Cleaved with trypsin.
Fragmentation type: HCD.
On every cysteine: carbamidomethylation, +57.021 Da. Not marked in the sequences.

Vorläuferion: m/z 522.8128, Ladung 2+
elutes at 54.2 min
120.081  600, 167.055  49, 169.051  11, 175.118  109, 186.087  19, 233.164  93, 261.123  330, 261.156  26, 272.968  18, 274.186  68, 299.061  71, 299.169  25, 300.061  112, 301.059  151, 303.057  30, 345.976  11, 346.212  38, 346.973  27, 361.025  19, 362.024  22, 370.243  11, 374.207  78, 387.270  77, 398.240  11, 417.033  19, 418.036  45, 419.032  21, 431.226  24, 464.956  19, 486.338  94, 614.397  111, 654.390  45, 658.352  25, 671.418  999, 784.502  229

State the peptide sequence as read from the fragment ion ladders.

For precursor m/z 522.8128 and charge 2+: neutral mass 1043.611 Da.

y ions, from the C-terminus, starting at water plus a proton (19.018):
y1 175.118: +156.100 = R
y2 274.186: +99.068 = V
y3 387.270: +113.084 = L/I
y4 486.338: +99.068 = V
y5 614.397: +128.059 = Q
y6 671.418: +57.021 = G
y7 784.502: +113.084 = L/I
From: last y ion; to: whole peptide (MH+); difference: 260.12 = a gap that fits L/I + M(+15.99), or P + Y (order open)

b fragments, read from the N-terminus, starting with one proton (1.007):
b2 261.123: +260.116 = a gap that fits L/I + M(+15.99), or P + Y (order open)
b3 374.207: +113.084 = L/I
b4 431.226: +57.019 = G
b6 658.352: +227.126 = a gap that fits A + R, or L/I + N, or Q + V (order open)
What remains between the final b ion and the whole peptide (MH+, less water)? 368.26 = a gap (residues unknown)

These steps get as far as <260.116>LGQVLVR, leaving the gaps open. I and L are not distinguished.

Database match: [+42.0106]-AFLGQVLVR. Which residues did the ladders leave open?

[+42.0106]-AF accounts for the 260.116 gap (calc. 260.116).
The peptide's calculated mass is 1043.613 Da.

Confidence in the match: very high
Fragment annotation:
- 120.081: imm(F)
- 175.118: y1
- 186.087: int GQ
- 233.164: int FL-CO
- 261.123: b2
- 261.156: int FL
- 274.186: y2
- 299.169: int LGQ
- 346.212: a3
- 370.243: y3-NH3
- 374.207: b3
- 387.270: y3
- 398.240: int LGQV
- 431.226: b4
- 486.338: y4
- 614.397: y5
- 654.390: y6-NH3
- 658.352: b6
- 671.418: y6
- 784.502: y7